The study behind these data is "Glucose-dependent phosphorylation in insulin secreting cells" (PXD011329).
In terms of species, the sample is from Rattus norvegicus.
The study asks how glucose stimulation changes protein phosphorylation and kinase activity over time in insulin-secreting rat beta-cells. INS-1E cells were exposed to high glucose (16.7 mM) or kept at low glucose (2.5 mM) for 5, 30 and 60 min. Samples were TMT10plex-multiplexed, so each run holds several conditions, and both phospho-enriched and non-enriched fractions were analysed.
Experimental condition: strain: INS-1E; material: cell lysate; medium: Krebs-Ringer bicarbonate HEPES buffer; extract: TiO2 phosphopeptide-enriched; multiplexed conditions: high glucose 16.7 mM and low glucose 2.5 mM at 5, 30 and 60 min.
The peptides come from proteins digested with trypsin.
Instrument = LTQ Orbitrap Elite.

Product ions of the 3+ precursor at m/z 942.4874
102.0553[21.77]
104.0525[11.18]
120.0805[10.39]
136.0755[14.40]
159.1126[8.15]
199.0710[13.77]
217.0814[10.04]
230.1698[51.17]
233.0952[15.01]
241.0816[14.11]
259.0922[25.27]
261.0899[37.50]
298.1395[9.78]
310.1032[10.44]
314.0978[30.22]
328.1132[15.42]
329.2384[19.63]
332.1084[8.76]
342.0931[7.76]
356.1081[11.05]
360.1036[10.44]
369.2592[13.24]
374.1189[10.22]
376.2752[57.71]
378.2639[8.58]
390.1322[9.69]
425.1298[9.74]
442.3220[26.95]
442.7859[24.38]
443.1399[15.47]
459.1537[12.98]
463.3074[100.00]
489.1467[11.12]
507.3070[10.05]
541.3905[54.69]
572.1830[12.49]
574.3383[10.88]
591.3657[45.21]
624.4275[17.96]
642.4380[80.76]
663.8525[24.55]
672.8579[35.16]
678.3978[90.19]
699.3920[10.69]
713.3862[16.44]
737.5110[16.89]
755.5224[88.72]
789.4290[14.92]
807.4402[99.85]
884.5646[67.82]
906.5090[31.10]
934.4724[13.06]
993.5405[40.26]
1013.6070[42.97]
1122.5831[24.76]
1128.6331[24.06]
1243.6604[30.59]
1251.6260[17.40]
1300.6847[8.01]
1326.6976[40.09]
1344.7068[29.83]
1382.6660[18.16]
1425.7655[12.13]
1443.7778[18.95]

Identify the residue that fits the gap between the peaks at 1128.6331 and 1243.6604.
The gap is 115.0273, which matches aspartate (D), residue mass 115.0269.

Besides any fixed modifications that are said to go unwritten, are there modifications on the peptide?
Yes - a TMT 6/10/11-plex tag on the N-terminus and a TMT 6/10/11-plex tag on K21.

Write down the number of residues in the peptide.
A total of 21 residues.

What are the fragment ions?
y_1 +K[+229.1629] at 376.2752; y_2 +S at 463.3074; y_3 +Q at 591.3657; y_4 +S at 678.3978; y_5 +E at 807.4402; y_6 +V at 906.5090; y_7 +S at 993.5405; y_8 +E at 1122.5831; y_9 +E at 1251.6260; y_10 +M at 1382.6660; b_1 +[+229.1629]-V at 329.2384; b_2 +L at 442.3220; b_3 +V at 541.3905; b_4 +T at 642.4380; b_5 +I at 755.5224; b_6 +E at 884.5646; b_7 +E at 1013.6070; b_8 +D at 1128.6331; b_9 +D at 1243.6604; b_10 +T at 1344.7068; b_11 +V at 1443.7778; y_3-NH3 at 574.3383; y_5-H2O at 789.4290; b_4-H2O at 624.4275; b_5-H2O at 737.5110; b_10-H2O at 1326.6976; b_11-H2O at 1425.7655; int(DT-H2O) at 199.0710; int(DT) at 217.0814; int(ME-CO) at 233.0952; int(EE-H2O) at 241.0816; int(EE) at 259.0922; int(ME) at 261.0899; int(DDT-H2O) at 314.0978; int(DDT) at 332.1084; int(EDD-H2O) at 342.0931; int(EED-H2O) at 356.1081; int(EDD) at 360.1036; int(EED) at 374.1189; int(MEE) at 390.1322; int(EEDD) at 489.1467; imm(E) at 102.0553; imm(M) at 104.0525; intact tag at 230.1698

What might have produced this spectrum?
[+229.1629]-VLVTIEEDDTVMEESVESQSK[+229.1629]
Estimated confidence: 99%

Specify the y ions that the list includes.
y1, y2, y3, y4, y5, y6, y7, y8, y9 and y10.